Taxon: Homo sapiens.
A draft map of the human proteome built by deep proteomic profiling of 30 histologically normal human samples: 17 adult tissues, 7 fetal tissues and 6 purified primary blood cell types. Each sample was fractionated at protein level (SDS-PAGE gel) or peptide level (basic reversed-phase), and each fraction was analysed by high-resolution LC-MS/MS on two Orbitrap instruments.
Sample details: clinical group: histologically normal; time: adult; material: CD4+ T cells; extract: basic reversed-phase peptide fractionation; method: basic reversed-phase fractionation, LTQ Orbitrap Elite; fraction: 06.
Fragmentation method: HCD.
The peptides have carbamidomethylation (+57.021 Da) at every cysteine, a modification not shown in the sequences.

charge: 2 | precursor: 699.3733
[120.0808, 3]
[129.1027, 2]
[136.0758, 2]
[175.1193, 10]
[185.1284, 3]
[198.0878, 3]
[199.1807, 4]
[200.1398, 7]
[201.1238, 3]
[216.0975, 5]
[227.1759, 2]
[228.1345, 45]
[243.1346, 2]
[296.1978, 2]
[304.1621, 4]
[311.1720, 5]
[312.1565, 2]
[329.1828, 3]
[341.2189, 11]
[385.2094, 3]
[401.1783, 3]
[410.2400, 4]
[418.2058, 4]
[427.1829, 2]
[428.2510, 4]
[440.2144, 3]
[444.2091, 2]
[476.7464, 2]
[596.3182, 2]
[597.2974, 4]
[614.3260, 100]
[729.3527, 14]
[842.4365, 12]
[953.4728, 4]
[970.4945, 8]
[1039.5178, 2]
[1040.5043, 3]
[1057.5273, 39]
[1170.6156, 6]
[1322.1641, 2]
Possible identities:
#1 [Carbamyl]-AIISQLDPVNER (0.99)
Monoisotopic mass: 1396.7310 Da
Precursor mass error: +0.7 ppm
Bond coverage: 9 of 11
Protein match: ATP-dependent RNA helicase A (DHX9, Q08211)
Protein positions: 1119-1130
Neutral mass: 1396.732 Da
Order taken from the database: A1-I2, P8-V9
Ions assigned: y1+ at 175.12 | int. SQ-H2O at 198.09 | int. II-CO at 199.18 | a2+ at 200.14 | int. IS at 201.12 | int. SQ at 216.10 | int. II at 227.18 | b2+ at 228.13 | y2+ at 304.16 | int. PVN at 311.17 | int. DPV at 312.16 | int. ISQ at 329.18 | b3+ at 341.22 | y3-NH3+ at 401.18 | b4-H2O+ at 410.24 | y3+ at 418.21 | b4+ at 428.25 | int. PVNE at 440.21 | int. SQLD at 444.21 | y8-H2O++ at 476.75 | y5-H2O+ at 596.32 | y5-NH3+ at 597.30 | y5+ at 614.33 | y6+ at 729.35 | y7+ at 842.44 | y8-NH3+ at 953.47 | y8+ at 970.49 | y9-H2O+ at 1039.52 | y9-NH3+ at 1040.50 | y9+ at 1057.53 | y10+ at 1170.62